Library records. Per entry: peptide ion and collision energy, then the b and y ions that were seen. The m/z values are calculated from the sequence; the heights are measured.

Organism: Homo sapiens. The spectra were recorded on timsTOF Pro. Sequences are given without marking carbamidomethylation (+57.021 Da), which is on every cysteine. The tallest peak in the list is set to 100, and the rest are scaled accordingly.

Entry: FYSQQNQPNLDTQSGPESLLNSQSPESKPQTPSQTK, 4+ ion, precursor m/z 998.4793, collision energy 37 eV
311.139 74 b2
398.171 27 b3
560.304 27 y5
654.288 28 b5
661.352 7 y6
664.346 18 y12++
768.331 40 b6
872.429 53 y16++
886.463 46 y8
896.390 71 b7
928.971 59 y17++
1029.029 45 y19++
1101.590 6 y10
1107.485 23 b9
1142.077 100 y21++
1170.588 63 y22++
1220.569 31 b10
1278.133 55 y24++
1335.596 27 b11
1386.170 56 y26++
1564.703 23 b13
1651.735 15 b14

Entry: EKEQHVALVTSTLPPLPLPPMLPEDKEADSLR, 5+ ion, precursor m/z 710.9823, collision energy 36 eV
288.203 70 y2
375.235 61 y3
376.190 54 b6++
411.709 60 b7++
490.262 24 y4
515.246 42 b4
517.785 59 b9++
531.757 40 y9++
561.299 50 y5
568.309 62 b10++
580.283 51 y10++
636.825 43 y11++
652.305 38 b5
662.349 47 b12++
690.342 22 y6
751.373 99 b6
799.398 29 y14++
818.437 100 y7
822.410 45 b7
904.467 47 y16++
933.464 23 y8
935.495 40 b8
1034.563 30 b9
1058.061 52 y19++
1062.506 12 y9
1135.611 41 b10
1159.559 32 y10
1500.736 21 y13

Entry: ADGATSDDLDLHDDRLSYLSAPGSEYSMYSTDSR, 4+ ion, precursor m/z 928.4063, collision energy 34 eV
244.093 13 b3
262.151 22 y2
315.130 32 b4
364.664 17 y6++
377.178 16 y3
416.178 16 b5
430.184 20 y7++
473.700 24 y8++
478.226 32 y4
503.210 24 b6
555.232 13 y9++
565.258 100 y5
618.237 19 b7
619.753 24 y10++
691.780 17 y12++
728.321 91 y6
733.263 8 b8
740.306 38 y13++
775.825 19 y14++
799.340 4 b15++
846.348 8 b9
859.361 37 y7
875.883 17 y16++
946.393 46 y8
961.375 13 b10
980.930 16 b18++
1037.472 5 b19++
1074.459 6 b11
1080.988 19 b20++
1109.457 16 y9
1116.506 15 b21++
1193.543 15 b23++
1237.059 22 b24++
1238.499 7 y10
1301.581 12 b25++
1326.544 16 b13
1383.112 15 b26++
1492.149 22 b28++

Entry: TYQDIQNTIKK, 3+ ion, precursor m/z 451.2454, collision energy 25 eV
275.208 78 y2
366.224 30 y6++
388.292 39 y3
393.177 38 b3
422.766 50 y7++
480.280 79 y8++
489.340 42 y4
508.204 94 b4
544.309 83 y9++
603.382 63 y5
621.288 23 b5
625.841 39 y10++
731.441 69 y6
844.525 100 y7
863.389 30 b7
959.552 31 y8

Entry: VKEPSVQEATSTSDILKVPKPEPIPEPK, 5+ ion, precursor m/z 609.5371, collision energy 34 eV
244.166 10 y2
357.213 33 b3
453.750 59 y8++
470.261 61 y4
541.298 100 b5
566.324 50 y10++
583.345 31 y5
640.366 31 b6
680.398 42 y6
768.425 33 b7
792.990 37 y14++
809.440 32 y7
850.503 45 y15++
894.019 37 y16++
897.468 18 b8
906.493 31 y8
907.481 25 b17++
944.543 10 y17++
988.059 22 y18++
1034.588 8 y9
1131.641 19 y10
1230.709 10 y11

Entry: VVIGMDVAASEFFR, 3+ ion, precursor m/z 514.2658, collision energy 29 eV
469.256 100 y3
598.298 87 y4
615.317 12 b6
685.330 56 y5
714.385 45 b7
756.367 58 y6
827.405 98 y7
1041.500 91 y9
1229.562 42 y11

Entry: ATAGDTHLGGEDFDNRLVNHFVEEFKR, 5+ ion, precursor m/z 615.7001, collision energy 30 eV
450.282 31 y3
477.756 36 y7++
579.325 23 y4
708.367 73 y5
709.383 57 y11++
807.436 100 y6
844.455 42 y13++
881.411 28 b10
954.504 28 y7
975.503 11 y15++
992.461 15 b19++
1033.016 27 y16++

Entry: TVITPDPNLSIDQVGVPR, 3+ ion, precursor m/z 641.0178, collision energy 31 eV
201.123 28 b2
272.172 26 y2
314.207 27 b3
328.198 26 y6++
371.240 19 y3
415.255 34 b4
428.262 100 y4
485.769 20 y9++
512.308 18 b5
527.330 76 y5
599.333 20 y11++
627.335 19 b6
647.859 25 y12++
655.389 42 y6
724.388 18 b7
753.899 31 y14++
770.416 49 y7
804.423 14 y15++
838.430 3 b8
860.965 20 y16++
883.500 40 y8
951.515 13 b9
970.532 13 y9
1083.616 26 y10
1197.659 6 y11
1266.658 13 b12
1294.711 7 y12

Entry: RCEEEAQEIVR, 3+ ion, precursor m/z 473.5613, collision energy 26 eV
288.116 76 b4++
387.271 75 y3
446.182 80 b3
516.314 72 y4
575.224 100 b4
644.373 100 y5
704.267 91 b5
775.304 64 b6

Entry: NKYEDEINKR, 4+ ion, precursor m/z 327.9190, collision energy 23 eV
265.674 26 y4++
303.214 24 y2
330.195 35 y5++
387.709 58 y6++
390.164 26 b6++
406.208 14 b3
417.257 100 y3
530.341 16 y4
659.383 24 y5
774.410 22 y6
903.453 21 y7
1066.516 2 y8

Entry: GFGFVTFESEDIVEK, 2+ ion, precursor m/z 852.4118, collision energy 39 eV
262.119 53 b3
409.187 52 b4
508.255 22 b5
609.303 67 b6
732.377 64 y6
819.409 48 y7
948.452 100 y8
972.446 56 b9
1095.520 54 y9
1196.568 41 y10

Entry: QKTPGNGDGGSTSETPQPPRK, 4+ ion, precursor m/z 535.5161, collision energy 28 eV
303.214 42 y2
358.208 44 b3
361.719 61 y6++
400.267 56 y3
412.243 81 y7++
497.319 64 y4
512.283 47 b5
520.280 64 y9++
570.804 82 y10++
594.268 62 b13++
625.378 30 y5
671.341 15 y13++
683.347 43 b7
722.431 100 y6
728.855 84 y14++
823.478 48 y7
952.521 25 y8
1100.497 7 b12
1140.601 45 y10